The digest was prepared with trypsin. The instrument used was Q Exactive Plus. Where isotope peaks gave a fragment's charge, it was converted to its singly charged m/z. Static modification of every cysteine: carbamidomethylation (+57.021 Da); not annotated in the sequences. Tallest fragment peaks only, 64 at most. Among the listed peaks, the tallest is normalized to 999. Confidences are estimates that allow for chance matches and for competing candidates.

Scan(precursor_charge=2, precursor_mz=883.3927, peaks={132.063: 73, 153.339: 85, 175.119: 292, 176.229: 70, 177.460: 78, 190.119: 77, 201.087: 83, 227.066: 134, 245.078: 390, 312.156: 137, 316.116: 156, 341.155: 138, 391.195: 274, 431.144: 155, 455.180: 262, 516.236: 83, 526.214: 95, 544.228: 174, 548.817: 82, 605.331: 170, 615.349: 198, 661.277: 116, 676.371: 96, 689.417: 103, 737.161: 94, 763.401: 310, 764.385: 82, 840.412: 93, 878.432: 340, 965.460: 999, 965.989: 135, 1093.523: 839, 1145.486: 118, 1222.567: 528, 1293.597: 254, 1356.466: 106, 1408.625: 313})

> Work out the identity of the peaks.
175.119 (y(1)), 201.087 (internal AE), 227.066 (b(2)-H2O), 245.078 (b(2)), 316.116 (internal DAE), 391.195 (y(3)), 455.180 (b(4)-H2O), 516.236 (a(5)), 526.214 (b(5)-H2O), 544.228 (b(5)), 605.331 (y(5)), 676.371 (y(6)), 763.401 (y(7)), 878.432 (y(8)), 965.460 (y(9)), 1093.523 (y(10)), 1222.567 (y(11)), 1293.597 (y(12)), 1408.625 (y(13))

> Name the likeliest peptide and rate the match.
EDIDAEQSDSATLSER (99%)